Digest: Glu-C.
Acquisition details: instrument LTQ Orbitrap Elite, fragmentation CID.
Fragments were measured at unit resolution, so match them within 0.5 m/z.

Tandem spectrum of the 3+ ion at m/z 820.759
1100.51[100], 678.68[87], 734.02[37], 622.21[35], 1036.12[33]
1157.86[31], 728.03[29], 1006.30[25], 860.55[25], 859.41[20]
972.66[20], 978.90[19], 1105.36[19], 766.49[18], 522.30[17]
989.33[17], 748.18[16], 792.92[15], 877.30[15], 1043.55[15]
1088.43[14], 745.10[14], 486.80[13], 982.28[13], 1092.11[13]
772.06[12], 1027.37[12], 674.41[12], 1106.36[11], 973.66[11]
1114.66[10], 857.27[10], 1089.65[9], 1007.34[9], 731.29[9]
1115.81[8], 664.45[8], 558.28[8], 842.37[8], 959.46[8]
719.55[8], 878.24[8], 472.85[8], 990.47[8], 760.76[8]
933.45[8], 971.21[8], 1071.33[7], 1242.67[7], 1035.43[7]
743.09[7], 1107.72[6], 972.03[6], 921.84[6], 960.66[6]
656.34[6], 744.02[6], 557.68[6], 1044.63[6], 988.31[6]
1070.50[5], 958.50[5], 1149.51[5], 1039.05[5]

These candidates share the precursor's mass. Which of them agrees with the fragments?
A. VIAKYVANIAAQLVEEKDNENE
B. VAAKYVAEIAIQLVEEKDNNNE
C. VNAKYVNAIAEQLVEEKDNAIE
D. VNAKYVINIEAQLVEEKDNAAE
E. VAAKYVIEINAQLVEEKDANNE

Pick A, VIAKYVANIAAQLVEEKDNENE. Matching the b and y ions to the spectrum gives 22 for A, 3 for B, 8 for C, 2 for D and 4 for E.

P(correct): 99%
Fragment annotation: {"748.18": "y6", "877.30": "y7", "1006.30": "y8", "1105.36": "y9", "745.10": "y13++", "674.41": "b6", "859.41": "b8", "486.80": "b9++", "1043.55": "b10", "522.30": "b10++", "1114.66": "b11", "557.68": "b11++", "1242.67": "b12", "622.21": "b12++", "678.68": "b13++", "728.03": "b14++", "857.27": "b16++", "978.90": "b18++", "1035.43": "b19++", "1100.51": "b20++", "734.02": "b20+++", "988.31": "y8-H2O", "989.33": "y8-NH3", "656.34": "b6-H2O", "842.37": "b8-NH3", "878.24": "y7 isotope", "990.47": "y8-NH3 isotope", "1007.34": "y8 isotope", "1044.63": "b10 isotope", "1106.36": "y9 isotope", "1115.81": "b11 isotope"}